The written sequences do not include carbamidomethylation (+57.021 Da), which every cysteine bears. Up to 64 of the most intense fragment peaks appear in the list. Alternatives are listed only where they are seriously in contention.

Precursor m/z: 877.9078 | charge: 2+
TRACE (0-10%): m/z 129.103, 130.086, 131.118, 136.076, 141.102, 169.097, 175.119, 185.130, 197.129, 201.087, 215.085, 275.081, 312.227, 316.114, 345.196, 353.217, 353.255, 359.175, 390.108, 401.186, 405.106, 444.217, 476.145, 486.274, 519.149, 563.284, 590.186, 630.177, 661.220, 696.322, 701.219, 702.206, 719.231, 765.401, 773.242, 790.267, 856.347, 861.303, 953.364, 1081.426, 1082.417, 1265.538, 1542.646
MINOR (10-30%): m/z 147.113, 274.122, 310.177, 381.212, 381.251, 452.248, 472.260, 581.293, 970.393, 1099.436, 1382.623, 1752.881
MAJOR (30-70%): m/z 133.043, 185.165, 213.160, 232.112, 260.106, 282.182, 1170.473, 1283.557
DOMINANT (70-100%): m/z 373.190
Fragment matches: 373.190 b3; 133.043 imm C(cam); 1170.473 y10; 232.112 internal-CV-CO; 1283.557 y11; 260.106 internal-CV; 185.165 a2; 213.160 b2; 1099.436 y9; 970.393 y8; 452.248 y4; 310.177 y2; 581.293 y5; 147.113 y1; 274.122 internal-LC; 472.260 b4; 381.212 y3; 1382.623 y12; 856.347 y7; 129.103 y1-H2O; 696.322 y6; 130.086 y1-NH3; 136.076 imm Y; 345.196 a3; 519.149 internal-ENCD; 275.081 internal-NC; 486.274 internal-LCVL; 953.364 y8-NH3; 476.145 internal-CDEA; 1542.646 y13; 1082.417 y9-NH3; 563.284 y5-H2O; 1265.538 y11-H2O; 1081.426 y9-H2O; 405.106 internal-CDE; 185.130 internal-LA; 316.114 internal-DEA; 390.108 internal-NCD; 201.087 internal-AE
Peptide call: VLCVLAENCDEAAYK - near certain, 99%
Modified residues: only the fixed ones
Calculated monoisotopic mass: 1753.8015 Da
Explained intensity: 79%
Measured neutral mass: 1753.801 Da
Peptide ends: one end was not made by the enzyme
Order not fixed by the main ion series: V1-L2

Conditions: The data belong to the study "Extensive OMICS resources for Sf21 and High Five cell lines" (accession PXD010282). Species listed for the study: Spodoptera frugiperda and Trichoplusia ni. Recorded for this sample: strain: Sf21; material: cells; extract: tryptic peptides, high pH reversed-phase prefractionated; method: MaxQuant Andromeda peak list, HCD FTMS. Peptides were generated by digestion with trypsin. Note that fragments of known charge are reported as if singly charged.